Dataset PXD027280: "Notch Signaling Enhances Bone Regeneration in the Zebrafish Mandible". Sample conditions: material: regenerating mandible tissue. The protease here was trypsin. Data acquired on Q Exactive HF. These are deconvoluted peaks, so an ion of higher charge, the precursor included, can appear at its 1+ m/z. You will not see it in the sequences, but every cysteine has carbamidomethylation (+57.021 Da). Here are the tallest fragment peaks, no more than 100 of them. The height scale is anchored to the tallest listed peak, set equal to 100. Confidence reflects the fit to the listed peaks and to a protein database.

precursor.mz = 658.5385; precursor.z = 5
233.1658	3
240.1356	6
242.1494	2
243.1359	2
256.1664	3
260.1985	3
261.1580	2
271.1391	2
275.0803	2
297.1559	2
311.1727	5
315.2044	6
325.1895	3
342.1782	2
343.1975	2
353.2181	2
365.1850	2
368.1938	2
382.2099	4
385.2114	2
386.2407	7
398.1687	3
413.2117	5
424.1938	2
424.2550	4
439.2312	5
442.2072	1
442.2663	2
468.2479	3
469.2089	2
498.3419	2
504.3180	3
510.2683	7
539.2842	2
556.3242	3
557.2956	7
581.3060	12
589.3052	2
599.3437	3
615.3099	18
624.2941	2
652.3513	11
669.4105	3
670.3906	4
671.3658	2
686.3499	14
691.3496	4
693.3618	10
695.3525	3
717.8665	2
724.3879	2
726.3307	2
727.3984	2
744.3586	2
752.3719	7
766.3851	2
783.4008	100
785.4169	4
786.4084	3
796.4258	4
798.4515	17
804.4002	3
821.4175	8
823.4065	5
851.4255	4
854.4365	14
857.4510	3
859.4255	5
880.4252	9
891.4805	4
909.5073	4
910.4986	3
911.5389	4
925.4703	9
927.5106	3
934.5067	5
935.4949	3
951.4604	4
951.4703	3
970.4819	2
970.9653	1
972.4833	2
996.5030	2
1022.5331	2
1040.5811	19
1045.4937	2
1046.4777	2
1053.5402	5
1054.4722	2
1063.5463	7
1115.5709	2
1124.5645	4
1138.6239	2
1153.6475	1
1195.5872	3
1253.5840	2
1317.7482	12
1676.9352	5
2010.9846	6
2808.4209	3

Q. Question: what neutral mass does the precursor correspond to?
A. A neutral mass of 3287.656 Da follows from (m/z − 1.00728) × 5.

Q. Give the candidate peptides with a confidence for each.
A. ALASVDIGSLICNVGAGGGAAPAAAAGAAAPAGGDAPAK (confident)

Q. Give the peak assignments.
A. 240.1356: int. AAP, 256.1664: b3, 271.1391: y6-NH3++, 275.0803: int. CN, 297.1559: int. GAAP, 311.1727: int. AAPA, 315.2044: y3, 325.1895: b4-H2O, 342.1782: int. NVGA, 343.1975: b4, 382.2099: int. PAAAA, 385.2114: int. VDIG, 386.2407: y4, 398.1687: int. PAGGD, 424.2550: b5-H2O, 439.2312: int. PAAAAG, 442.2663: b5, 539.2842: b6-H2O, 557.2956: b6, 589.3052: y15-H2O++, 615.3099: y7, 686.3499: y8, 717.8665: y18++, 727.3984: b8, 766.3851: y9-NH3, 783.4008: y9, 796.4258: b9-H2O, 854.4365: y10, 909.5073: b10-H2O, 925.4703: y11, 927.5106: b10, 996.5030: y12, 1040.5811: b11, 1053.5402: y13, 1124.5645: y14, 1195.5872: y15

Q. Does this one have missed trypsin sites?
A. None present.

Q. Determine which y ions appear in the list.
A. y3, y4, y7, y8, y9, y10, y11, y12, y13, y14, y15 and y18.

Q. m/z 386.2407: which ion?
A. The signal at m/z 386.2407 corresponds to y4, namely the last 4 residues (APAK), charge 1+.